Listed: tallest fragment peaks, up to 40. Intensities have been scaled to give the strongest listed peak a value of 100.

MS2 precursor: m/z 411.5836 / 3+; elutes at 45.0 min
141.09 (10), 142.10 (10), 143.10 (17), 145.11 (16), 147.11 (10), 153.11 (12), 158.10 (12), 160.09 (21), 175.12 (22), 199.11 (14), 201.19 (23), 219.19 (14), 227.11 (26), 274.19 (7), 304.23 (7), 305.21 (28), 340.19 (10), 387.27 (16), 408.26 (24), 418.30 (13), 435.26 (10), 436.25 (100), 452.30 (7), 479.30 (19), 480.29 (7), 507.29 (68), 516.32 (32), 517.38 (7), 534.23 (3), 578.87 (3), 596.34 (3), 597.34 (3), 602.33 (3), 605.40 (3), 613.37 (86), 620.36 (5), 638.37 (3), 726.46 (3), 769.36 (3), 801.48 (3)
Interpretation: [iTRAQ8plex]-MALPELVR
Estimated confidence: secure
Other candidates: none close
Chemical formula: C48[13C]7H97N14[15N]O14S | Explained intensity: 61% | Backbone bonds with an ion: 7 of 7 | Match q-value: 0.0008 | Source protein: Ubiquitin carboxyl-terminal hydrolase 5 (USP5, P45974) | Residues: 517-524
Peaks accounted for: 436.25 b1 | 613.37 y5 | 507.29 b2 | 516.32 y4 | 305.21 cleaved tag | 408.26 a1 | 175.12 y1 | 479.30 a2 | 387.27 y3 | 340.19 int LPE | 274.19 y2 | 596.34 y5-NH3 | 726.46 y6

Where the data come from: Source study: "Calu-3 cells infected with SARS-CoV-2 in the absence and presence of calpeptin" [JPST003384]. Sample: Homo sapiens. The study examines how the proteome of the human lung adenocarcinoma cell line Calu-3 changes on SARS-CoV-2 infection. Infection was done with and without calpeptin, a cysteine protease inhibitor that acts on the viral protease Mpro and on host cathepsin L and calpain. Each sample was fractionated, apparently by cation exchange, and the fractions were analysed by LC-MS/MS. Cell lysate proteins digested and fractionated (apparently cation exchange, CEX fractions); 85 min LC gradient on a TripleTOF 5600. Sample details: strain: Calu-3; material: cells. Proteins were subjected to digestion with trypsin. The spectra were recorded on TripleTOF 5600.